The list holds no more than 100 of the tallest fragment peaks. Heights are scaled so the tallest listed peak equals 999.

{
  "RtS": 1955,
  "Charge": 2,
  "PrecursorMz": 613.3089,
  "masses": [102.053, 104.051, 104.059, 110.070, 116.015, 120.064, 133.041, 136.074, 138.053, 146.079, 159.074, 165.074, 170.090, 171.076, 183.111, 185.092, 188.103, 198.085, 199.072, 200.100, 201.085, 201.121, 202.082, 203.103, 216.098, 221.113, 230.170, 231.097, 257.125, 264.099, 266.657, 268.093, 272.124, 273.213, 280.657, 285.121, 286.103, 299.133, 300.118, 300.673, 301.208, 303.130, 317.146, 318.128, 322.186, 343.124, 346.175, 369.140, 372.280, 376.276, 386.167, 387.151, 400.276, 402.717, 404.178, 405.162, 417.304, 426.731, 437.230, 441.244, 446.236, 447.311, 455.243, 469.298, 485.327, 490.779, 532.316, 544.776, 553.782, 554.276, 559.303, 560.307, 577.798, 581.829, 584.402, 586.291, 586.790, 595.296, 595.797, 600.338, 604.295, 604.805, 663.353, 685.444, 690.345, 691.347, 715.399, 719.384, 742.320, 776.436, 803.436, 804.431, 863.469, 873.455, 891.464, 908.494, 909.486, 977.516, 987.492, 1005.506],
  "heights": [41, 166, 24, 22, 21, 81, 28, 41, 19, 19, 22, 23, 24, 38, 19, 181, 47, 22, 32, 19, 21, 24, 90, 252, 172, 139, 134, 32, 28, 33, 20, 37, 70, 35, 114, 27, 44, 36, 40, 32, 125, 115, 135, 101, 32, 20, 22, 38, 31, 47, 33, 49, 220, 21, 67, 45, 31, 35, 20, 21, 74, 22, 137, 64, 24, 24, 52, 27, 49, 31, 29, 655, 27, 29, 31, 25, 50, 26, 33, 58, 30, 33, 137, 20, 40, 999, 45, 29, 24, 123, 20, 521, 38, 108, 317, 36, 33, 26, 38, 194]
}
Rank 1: [+229.1629]-AVC[+57.0215]MLSNTT
ID confidence: 99%
Could also be: none close
Mods: a TMT 6/10/11-plex tag on the N-terminus and carbamidomethylation on C3
Theoretical neutral mass: 1224.6045 Da
Error: -1.0 ppm
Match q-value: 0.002
Peak identities: y(1)-H2O at 102.053 | immonium M at 104.051 | y(1) at 120.064 | int NT-CO at 188.103 | int NT-H2O at 198.085 | int SN at 202.082 | y(2)-H2O at 203.103 | int NT at 216.098 | y(2) at 221.113 | whole tag at 230.170 | a(1) at 273.213 | int SNT-H2O at 285.121 | b(1) at 301.208 | int SNT at 303.130 | y(3)-H2O at 317.146 | y(3)-NH3 at 318.128 | a(2) at 372.280 | b(2) at 400.276 | y(4)-H2O at 404.178 | y(4)-NH3 at 405.162 | a(3) at 532.316 | b(3) at 560.307 | a(4) at 663.353 | b(4) at 691.347 | a(5) at 776.436 | b(5) at 804.431 | a(6) at 863.469 | b(6)-H2O at 873.455 | b(6) at 891.464 | a(7) at 977.516 | b(7)-H2O at 987.492 | b(7) at 1005.506

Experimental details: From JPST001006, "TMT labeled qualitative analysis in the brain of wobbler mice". Species: Mus musculus. Sample conditions: material: brain; tmt mix: wobbler and wild type; fraction: 12. The enzyme used for digestion was trypsin. These spectra were measured on Q Exactive.